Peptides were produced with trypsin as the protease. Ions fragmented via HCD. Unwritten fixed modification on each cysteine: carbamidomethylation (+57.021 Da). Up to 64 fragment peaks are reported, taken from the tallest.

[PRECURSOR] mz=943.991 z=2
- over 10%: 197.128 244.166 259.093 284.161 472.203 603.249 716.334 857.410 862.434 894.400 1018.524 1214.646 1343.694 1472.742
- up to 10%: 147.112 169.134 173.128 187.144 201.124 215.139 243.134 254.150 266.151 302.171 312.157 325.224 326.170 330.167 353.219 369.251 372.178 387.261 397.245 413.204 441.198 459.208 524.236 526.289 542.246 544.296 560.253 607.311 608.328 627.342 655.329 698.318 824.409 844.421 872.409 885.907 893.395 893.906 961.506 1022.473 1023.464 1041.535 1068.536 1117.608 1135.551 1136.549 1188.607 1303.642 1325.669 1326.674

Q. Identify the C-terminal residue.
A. K = lysine.

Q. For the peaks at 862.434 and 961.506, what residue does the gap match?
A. gap=99.072; residue=valine (V); residue mass=99.068

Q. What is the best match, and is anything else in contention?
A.
  LTSIEEPVGVPSATDMIK	0.99

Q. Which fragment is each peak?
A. 147.112 [y1]; 173.128 [SI-CO internal]; 187.144 [a2]; 197.128 [b2-H2O]; 201.124 [SI internal]; 215.139 [b2]; 243.134 [IE internal]; 254.150 [PVG internal]; 259.093 [EE internal]; 284.161 [b3-H2O]; 302.171 [b3]; 312.157 [SIE-H2O internal]; 326.170 [EPV internal]; 330.167 [SIE internal]; 353.219 [PVGV internal]; 372.178 [IEE internal]; 397.245 [b4-H2O]; 459.208 [SIEE internal]; 472.203 [PSATD internal]; 526.289 [b5-H2O]; 544.296 [b5]; 603.249 [PSATDM internal]; 607.311 [y5]; 655.329 [b6-H2O]; 844.421 [y8-H2O]; 862.434 [y8]; 961.506 [y9]; 1018.524 [y10]; 1214.646 [y12]; 1325.669 [y13-H2O]; 1326.674 [y13-NH3]; 1343.694 [y13]; 1472.742 [y14]

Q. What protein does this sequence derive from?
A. DNA starvation/stationary phase protection protein (B9G79_12565, A0A1Z3NA38, Bdellovibrio bacteriovorus), residues 99 to 116.

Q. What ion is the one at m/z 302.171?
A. The annotation at m/z 302.171 is b3, which stands for the first 3 residues (LTS), charge 1+.

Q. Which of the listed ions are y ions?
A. y1, y5, y8, y9, y10, y12, y13 and y14.